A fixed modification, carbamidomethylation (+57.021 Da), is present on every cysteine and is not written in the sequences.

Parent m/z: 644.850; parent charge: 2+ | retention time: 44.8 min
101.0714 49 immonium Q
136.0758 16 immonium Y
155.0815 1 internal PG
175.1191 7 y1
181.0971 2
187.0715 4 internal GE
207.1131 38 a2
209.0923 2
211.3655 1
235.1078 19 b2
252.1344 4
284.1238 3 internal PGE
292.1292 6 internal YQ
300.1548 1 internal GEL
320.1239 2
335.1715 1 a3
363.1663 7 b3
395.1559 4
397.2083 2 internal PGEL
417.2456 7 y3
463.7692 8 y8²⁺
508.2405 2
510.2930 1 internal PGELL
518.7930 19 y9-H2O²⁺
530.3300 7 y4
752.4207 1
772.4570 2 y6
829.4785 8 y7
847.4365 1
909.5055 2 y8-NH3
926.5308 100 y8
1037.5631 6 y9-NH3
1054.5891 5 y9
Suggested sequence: AYQPGELLLER
Reliability: 0.99
Also possible: -
Calculated monoisotopic mass: 1287.6823 Da; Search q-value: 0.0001; Protein: Sll0602 protein (sll0602, Q55726); Precursor neutral mass: 1287.685 Da; Stretches of unproven order: A1-Y2, E6-L7, L9-E10

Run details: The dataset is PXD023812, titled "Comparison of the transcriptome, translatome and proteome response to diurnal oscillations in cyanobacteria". This sample is of Synechocystis sp. PCC 6803 substr. GT-I origin. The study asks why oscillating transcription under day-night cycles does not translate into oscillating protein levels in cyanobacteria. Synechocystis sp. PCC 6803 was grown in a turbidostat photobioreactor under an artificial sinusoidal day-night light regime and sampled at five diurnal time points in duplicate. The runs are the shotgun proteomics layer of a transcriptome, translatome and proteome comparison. The proteins underwent trypsin digestion. Recorded with HCD fragmentation (instrument: Q Exactive HF).